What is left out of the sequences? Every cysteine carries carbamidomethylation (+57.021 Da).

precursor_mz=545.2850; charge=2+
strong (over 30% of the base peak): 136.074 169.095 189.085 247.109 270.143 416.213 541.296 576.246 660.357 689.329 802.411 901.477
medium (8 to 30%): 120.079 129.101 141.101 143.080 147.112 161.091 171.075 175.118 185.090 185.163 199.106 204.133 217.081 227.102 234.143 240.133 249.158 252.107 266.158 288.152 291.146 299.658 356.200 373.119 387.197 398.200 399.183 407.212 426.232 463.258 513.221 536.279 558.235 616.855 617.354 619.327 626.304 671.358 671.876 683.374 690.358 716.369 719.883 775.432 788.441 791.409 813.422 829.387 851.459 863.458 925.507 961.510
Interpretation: TSVLICPDGK, 0.99
PTMs: only the fixed ones
Elemental formula: C46H80N12O16S
Calculated monoisotopic mass: 1088.5536 Da
Mass error: +1.7 ppm
Share of listed intensity explained: 46%
Bonds covered: 7 of 9
Protein: Isocitrate dehydrogenase [NADP] cytoplasmic (Idh1, O88844)
Species: Mus musculus
Observed mass: 1088.555 Da
Specificity: one end was not made by the enzyme
Explained peaks: 129.10: y1-H2O; 147.11: y1; 161.09: a2; 171.08: b2-H2O; 189.09: b2; 204.13: y2; 270.14: b3-H2O; 288.15: b3; 373.12: int. CPD; 398.20: y4-H2O; 399.18: y4-NH3; 416.21: y4; 536.28: p-H2O²⁺; 558.24: y5-H2O; 576.25: y5; 689.33: y6; 802.41: y7; 901.48: y8

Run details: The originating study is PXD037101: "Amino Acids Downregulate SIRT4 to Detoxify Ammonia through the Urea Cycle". Sample organism: Mus musculus. Recorded for this sample: material: liver; extract: carbamyl-lysine peptide immunoenrichment. Enzyme: trypsin. The instrument in this experiment was Orbitrap Fusion Lumos; ions were fragmented by HCD.